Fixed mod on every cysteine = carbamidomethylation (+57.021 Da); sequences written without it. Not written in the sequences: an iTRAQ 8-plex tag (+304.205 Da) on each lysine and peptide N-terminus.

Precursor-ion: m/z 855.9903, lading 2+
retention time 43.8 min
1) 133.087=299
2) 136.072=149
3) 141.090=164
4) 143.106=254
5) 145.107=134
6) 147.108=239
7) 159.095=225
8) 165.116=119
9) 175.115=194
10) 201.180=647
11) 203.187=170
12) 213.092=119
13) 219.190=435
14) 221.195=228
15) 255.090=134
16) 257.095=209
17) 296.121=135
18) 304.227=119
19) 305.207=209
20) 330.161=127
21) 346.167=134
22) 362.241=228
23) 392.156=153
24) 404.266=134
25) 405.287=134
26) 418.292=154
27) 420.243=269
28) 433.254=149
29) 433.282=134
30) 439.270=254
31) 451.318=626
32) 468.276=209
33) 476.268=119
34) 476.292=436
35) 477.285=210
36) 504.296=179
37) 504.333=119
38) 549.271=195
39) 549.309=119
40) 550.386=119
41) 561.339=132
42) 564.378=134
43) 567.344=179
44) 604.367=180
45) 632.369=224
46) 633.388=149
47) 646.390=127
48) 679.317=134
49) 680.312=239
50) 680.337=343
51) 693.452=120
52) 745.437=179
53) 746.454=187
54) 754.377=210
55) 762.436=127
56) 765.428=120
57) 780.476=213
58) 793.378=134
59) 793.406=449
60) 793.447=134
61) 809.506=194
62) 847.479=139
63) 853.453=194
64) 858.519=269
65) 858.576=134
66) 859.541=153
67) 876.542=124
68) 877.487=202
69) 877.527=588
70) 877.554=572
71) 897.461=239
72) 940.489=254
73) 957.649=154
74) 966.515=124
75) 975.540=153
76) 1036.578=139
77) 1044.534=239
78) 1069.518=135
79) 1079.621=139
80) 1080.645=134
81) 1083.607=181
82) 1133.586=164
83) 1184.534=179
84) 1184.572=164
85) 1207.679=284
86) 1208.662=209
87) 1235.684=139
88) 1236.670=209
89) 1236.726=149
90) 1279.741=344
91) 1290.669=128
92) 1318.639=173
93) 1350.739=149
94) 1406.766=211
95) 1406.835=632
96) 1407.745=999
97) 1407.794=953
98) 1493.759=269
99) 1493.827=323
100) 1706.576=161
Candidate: GAAGALLVYDITSR
Confidence: 90%
Could also be: none found
Elemental formula: C69[13C]7H127N20[15N]O23; Monoisotopic mass: 1709.9619 Da; Error: +2.4 ppm; Matched intensity: 15%; Backbone bonds with an ion: 10 of 13; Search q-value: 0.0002; Order taken from the database: Y9-D10, I11-S13
Identified fragments: {"y1": 175.12, "y4": 476.29, "y6": 754.38, "y7": 853.45, "y8": 966.52, "y9": 1079.62, "y11": 1207.68, "b1": 362.24, "b2": 433.28, "b4": 561.34, "b5": 632.37, "b6": 745.44, "b7": 858.52, "b10": 1235.68, "y3-NH3": 346.17, "a2": 405.29, "p-NH3²⁺": 847.48}

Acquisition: Sample organism: Felis catus. Proteolysis: trypsin. The mass spectrometer was TripleTOF 5600.